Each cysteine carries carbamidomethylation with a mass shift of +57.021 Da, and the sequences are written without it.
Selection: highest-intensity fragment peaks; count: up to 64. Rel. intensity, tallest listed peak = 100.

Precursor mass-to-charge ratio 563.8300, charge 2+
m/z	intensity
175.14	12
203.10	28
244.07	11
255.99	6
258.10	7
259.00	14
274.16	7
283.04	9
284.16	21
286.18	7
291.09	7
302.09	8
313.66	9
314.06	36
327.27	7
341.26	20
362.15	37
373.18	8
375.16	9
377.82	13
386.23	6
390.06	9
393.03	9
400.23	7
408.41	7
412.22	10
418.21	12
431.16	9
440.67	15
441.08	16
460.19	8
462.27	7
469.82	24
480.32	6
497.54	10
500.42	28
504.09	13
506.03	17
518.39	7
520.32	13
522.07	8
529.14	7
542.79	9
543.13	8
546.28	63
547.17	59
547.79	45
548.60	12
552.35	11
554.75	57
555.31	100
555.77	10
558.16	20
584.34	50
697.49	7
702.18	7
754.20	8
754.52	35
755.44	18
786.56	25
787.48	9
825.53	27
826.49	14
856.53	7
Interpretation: TSLAGISRPPK [99%]
Mods: none
Formula: C49H87N15O15
Calculated mass: 1125.6506 Da
Error: -4.6 ppm
Bond coverage: 7 of 10
Source protein: U-box domain-containing protein (AB1Y20_002089, A0AB34J9L7)
Organism: Prymnesium parvum
Neutral mass: 1125.645 Da
Order not fixed by the main ion series: T1-S2, S7-R8, P10-K11
Fragment matches: y2 at 244.07 | a3 at 274.16 | b3-H2O at 284.16 | b3 at 302.09 | y3 at 341.26 | b4 at 373.18 | y7++ at 377.82 | b5-H2O at 412.22 | y9++ at 469.82 | y4-NH3 at 480.32 | parent-H2O++ at 555.31 | y5 at 584.34 | y6 at 697.49 | y7 at 754.52 | y7 isotope at 755.44 | b8 at 786.56 | b8 isotope at 787.48 | y8 at 825.53 | y8 isotope at 826.49

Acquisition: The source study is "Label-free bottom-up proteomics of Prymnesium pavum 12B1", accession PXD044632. Source species: Prymnesium parvum. Proteolysis: trypsin. The fragmentation method was CID, and the measurements were made on Orbitrap Fusion. Low-resolution MS/MS; allow 0.5 m/z on fragment masses.